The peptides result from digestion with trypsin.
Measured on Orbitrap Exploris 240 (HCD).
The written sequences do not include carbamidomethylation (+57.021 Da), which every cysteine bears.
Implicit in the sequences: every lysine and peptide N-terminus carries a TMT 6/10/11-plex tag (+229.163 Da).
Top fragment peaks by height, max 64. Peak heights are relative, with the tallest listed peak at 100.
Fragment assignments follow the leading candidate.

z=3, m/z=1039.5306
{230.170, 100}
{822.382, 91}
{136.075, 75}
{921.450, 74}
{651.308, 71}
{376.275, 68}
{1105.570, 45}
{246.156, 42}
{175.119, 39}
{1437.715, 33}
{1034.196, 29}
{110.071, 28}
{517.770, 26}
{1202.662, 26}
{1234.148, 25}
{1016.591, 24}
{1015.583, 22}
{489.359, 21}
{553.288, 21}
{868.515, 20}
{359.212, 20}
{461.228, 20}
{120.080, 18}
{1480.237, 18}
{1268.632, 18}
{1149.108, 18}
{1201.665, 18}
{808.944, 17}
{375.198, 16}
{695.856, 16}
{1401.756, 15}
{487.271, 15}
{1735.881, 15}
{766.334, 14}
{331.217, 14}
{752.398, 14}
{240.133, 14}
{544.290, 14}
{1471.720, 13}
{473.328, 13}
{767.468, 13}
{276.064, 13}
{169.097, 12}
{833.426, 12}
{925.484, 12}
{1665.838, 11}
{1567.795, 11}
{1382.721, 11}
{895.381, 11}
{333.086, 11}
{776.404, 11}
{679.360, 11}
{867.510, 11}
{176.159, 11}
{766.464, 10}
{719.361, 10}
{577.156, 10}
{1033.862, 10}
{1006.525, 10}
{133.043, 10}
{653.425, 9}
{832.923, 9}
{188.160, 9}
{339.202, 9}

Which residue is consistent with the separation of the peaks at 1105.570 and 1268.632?
Observed difference: 163.062. Matching residue: tyrosine (Y). Residue mass: 163.063.

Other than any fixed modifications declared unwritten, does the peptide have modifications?
No, none.

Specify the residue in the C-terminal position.
The residue is arginine (R).

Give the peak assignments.
230.170 (cleaved tag), 822.382 (b5), 136.075 (imm(Y)), 921.450 (b6), 651.308 (y5), 1105.570 (b8), 246.156 (y2), 175.119 (y1), 1437.715 (y10), 1034.196 (p-NH3^3 M+1), 359.212 (b1), 120.080 (imm(F)), 1268.632 (b9), 375.198 (y3), 487.271 (b2), 1735.881 (y13), 766.334 (y6), 331.217 (a1), 544.290 (b3), 833.426 (y12^2 M+1), 895.381 (y7), 719.361 (y10^2), 1033.862 (p-NH3^3), 1006.525 (y15^2), 832.923 (y12^2)

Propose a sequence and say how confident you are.
  EQGYDVIAYLANIGQKEDFEEAR: high, 90%

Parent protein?
Argininosuccinate synthase (Ass1, P16460), residues 26 to 48.